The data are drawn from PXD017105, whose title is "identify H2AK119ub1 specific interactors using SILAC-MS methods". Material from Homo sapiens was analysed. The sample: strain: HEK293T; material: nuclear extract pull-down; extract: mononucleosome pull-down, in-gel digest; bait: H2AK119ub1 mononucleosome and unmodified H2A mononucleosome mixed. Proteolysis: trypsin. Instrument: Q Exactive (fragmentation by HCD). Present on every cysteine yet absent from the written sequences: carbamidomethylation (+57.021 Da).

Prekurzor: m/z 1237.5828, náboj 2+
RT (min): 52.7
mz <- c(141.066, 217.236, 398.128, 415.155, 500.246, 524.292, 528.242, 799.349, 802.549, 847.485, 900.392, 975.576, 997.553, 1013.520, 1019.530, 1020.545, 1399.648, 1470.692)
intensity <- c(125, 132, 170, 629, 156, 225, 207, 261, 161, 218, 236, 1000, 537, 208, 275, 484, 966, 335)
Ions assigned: {"398.128": "b4-NH3", "415.155": "b4", "500.246": "a5", "524.292": "y5", "528.242": "b5", "799.349": "y7", "900.392": "y8", "1399.648": "y13", "1470.692": "y14"}
Assignment: DNQGILYEAAPTSTLTCDSGPQK(+8) (90%)
PTMs: a heavy SILAC label on K23; Molecular formula: C97[13C]6H164N26[15N]2O40S; Theoretical neutral mass: 2473.1522 Da; Explained intensity: 50%; Bond coverage: 7 of 22; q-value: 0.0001; Protein: Serine/threonine-protein kinase VRK3 (VRK3, Q8IV63); Protein's organism: Homo sapiens; Measured neutral mass: 2473.151 Da; Residues whose order the peaks leave open: D1-G4, L6-A9, P11-L15, C17-D18, S19-K23